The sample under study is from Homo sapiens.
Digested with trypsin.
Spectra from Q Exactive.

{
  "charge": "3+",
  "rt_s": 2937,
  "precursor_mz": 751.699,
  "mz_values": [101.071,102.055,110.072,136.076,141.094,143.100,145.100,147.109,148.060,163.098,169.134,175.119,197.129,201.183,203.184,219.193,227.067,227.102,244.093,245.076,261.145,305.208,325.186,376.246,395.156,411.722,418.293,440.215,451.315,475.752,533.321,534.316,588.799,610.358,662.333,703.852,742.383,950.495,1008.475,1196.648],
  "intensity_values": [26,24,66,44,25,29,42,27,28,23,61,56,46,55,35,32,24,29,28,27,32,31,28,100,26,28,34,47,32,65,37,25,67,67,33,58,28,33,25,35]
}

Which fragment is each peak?
148.060 = y1 | 261.145 = y2 | 376.246 = b1 | 610.358 = b3 | 411.722 = b5^2 | 950.495 = b6 | 475.752 = b6^2 | 588.799 = b8^2 | 662.333 = b9^2 | 703.852 = b10-H2O^2 | 325.186 = int. PVQ | 440.215 = int. PVQD | 101.071 = immonium Q | 102.055 = immonium E | 110.072 = immonium H

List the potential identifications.
(itraq8)-APHPDQPEFTPVQDELE (0.99)

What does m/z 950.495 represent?
m/z 950.495, ion b6, the first 6 residues (APHPDQ), charge 1+.

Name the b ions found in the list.
b1, b3, b5, b6, b8 and b9.

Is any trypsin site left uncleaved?
Missed cleavages: none.